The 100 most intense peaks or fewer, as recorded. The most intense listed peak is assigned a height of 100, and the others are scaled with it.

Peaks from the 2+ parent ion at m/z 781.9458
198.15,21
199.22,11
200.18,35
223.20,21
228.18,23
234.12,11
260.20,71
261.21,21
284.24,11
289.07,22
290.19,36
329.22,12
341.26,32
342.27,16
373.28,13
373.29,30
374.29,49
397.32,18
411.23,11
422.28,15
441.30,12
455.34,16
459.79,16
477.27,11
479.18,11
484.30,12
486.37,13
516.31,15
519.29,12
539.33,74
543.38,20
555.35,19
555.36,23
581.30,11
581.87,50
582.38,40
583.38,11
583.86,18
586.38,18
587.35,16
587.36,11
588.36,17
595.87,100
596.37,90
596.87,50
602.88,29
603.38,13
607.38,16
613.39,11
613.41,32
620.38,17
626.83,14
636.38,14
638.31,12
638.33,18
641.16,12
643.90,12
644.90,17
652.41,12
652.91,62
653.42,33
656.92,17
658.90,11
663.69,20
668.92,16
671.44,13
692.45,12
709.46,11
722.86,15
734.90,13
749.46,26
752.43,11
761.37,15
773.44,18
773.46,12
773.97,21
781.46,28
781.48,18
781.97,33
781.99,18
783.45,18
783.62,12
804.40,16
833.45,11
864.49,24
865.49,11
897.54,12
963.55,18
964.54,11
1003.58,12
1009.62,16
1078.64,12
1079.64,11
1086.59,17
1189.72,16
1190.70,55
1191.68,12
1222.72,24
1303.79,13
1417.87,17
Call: NILVDLHSQGLLLQ
Confidence: confident
Modifications: none
Molecular formula: C70H119N19O21
Calculated monoisotopic mass: 1561.8828 Da
Precursor error: -3.7 ppm
Intensity explained: 28%
Bond coverage: 8 of 13
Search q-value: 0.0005
Species: Saccharomyces cerevisiae
Neutral mass: 1561.877 Da
Residues the ladder does not order: N1-I2, V4-D5, L6-S8, L13-Q14
Assignments: a2+ = 200.18, b2+ = 228.18, y2+ = 260.20, b3+ = 341.26, y3+ = 373.29, b4-H2O+ = 422.28, y4+ = 486.37, b10++ = 539.33, y5+ = 543.38, b5+ = 555.36, b11++ = 595.87, y6-H2O+ = 653.42, y6+ = 671.44, b9-NH3+ = 1003.58, b11+ = 1190.70, b11+ M+1 = 1191.68, y11+ = 1222.72, b12+ = 1303.79

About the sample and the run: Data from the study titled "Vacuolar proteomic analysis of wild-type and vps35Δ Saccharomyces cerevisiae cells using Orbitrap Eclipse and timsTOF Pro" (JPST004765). The analysed material came from Saccharomyces cerevisiae. The sample: strain: BY4741; material: isolated vacuoles; genotype: vps35 deletion; time: stationary phase. Protein digestion was performed with trypsin. Fragments were measured at unit resolution, so match them within 0.5 m/z.